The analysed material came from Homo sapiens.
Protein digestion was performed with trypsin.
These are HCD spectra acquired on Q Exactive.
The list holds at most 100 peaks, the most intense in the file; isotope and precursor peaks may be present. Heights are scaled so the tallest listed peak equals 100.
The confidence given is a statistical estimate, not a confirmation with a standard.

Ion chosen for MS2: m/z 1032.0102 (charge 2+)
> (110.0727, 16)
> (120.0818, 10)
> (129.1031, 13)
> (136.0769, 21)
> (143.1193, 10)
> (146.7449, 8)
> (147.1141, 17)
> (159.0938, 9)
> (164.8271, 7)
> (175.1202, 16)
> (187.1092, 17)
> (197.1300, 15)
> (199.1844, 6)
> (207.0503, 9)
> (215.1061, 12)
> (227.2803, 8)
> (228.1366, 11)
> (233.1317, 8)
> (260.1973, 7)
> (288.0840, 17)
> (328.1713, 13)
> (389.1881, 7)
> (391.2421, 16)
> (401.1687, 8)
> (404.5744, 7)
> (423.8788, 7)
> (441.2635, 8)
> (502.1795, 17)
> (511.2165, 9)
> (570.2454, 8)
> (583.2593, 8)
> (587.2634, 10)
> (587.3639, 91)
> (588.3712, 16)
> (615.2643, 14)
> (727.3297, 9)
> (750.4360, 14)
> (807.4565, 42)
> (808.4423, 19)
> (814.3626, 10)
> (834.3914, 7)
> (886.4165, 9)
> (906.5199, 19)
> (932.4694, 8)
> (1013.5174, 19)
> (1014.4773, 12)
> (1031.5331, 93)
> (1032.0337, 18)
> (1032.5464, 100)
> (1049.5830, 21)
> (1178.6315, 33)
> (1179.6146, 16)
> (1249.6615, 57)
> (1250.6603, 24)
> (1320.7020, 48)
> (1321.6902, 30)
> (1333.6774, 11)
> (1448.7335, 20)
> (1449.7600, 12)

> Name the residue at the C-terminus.
It is lysine (K).

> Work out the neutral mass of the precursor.
The calculation (m/z − 1.00728) × 2 returns 2062.006 Da.

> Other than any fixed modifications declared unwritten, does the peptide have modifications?
Yes, the peptide has methylation on E11.

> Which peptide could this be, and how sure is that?
DVDDGLQAAEE(me)VGYPVMIK
Probability: 0.85

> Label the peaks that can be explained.
147.1141 (y1), 260.1973 (y2), 391.2421 (y3), 587.3639 (y5), 750.4360 (y6), 807.4565 (y7), 906.5199 (y8), 1049.5830 (y9), 1178.6315 (y10), 1249.6615 (y11), 1320.7020 (y12), 1448.7335 (y13), 215.1061 (b2), 502.1795 (b5), 615.2643 (b6), 814.3626 (b8), 129.1031 (y1-H2O), 187.1092 (a2), 197.1300 (int PV), 288.0840 (int DDG), 328.1713 (int PVM), 401.1687 (int DDGL), 136.0769 (immonium Y), 588.3712 (y5 M+1), 1250.6603 (y11 M+1)

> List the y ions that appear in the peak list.
y1, y2, y3, y5, y6, y7, y8, y9, y10, y11, y12 and y13.

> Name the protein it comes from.
Acetyl-CoA carboxylase 1 (ACACA, Q13085), residues 293 to 311.